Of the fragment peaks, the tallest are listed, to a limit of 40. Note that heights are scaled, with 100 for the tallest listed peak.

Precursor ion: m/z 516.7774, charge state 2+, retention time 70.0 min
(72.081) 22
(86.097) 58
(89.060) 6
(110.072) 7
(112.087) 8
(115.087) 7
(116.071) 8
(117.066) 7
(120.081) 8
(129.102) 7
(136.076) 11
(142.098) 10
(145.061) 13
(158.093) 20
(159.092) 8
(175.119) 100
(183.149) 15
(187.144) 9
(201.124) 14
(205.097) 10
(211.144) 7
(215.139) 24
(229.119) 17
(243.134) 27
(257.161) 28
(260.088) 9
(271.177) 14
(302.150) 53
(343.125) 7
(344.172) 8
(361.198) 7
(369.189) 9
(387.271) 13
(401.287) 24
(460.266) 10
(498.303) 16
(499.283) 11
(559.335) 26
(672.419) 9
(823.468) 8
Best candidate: SGDTIVVWR, confident, 99%
Modifications: none
Monoisotopic mass: 1031.5400 Da
Intensity explained: 51%
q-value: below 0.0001
Peak identities:
(72.081) 22 = immonium V
(86.097) 58 = immonium L/I
(89.060) 6 = unassigned
(110.072) 7 = unassigned
(112.087) 8 = immonium R-NH3
(115.087) 7 = unassigned
(116.071) 8 = unassigned
(117.066) 7 = a2
(120.081) 8 = unassigned
(129.102) 7 = unassigned
(136.076) 11 = unassigned
(142.098) 10 = unassigned
(145.061) 13 = b2
(158.093) 20 = y1-NH3
(159.092) 8 = immonium W
(175.119) 100 = y1
(183.149) 15 = unassigned
(187.144) 9 = TI-CO internal
(201.124) 14 = unassigned
(205.097) 10 = unassigned
(211.144) 7 = unassigned
(215.139) 24 = TI internal
(229.119) 17 = unassigned
(243.134) 27 = unassigned
(257.161) 28 = unassigned
(260.088) 9 = b3
(271.177) 14 = unassigned
(302.150) 53 = unassigned
(343.125) 7 = b4-H2O
(344.172) 8 = y2-NH3
(361.198) 7 = y2
(369.189) 9 = unassigned
(387.271) 13 = unassigned
(401.287) 24 = unassigned
(460.266) 10 = y3
(498.303) 16 = unassigned
(499.283) 11 = unassigned
(559.335) 26 = y4
(672.419) 9 = y5
(823.468) 8 = unassigned

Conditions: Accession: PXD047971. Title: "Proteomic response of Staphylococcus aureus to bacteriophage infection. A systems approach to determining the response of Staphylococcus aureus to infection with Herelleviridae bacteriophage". Derived from Staphylococcus aureus. The study asks how a phage-resistant clinical Staphylococcus aureus strain of sequence type 239 responds to infection with a Herelleviridae phage. Exponential cultures were either infected with phage vB_SauM-515A1 at MOI 10 or left uninfected for 30 min, in three biological replicates, and analysed by proteomics alongside transcriptomics. The proteins were cleaved with trypsin. Instrument = Q Exactive HF.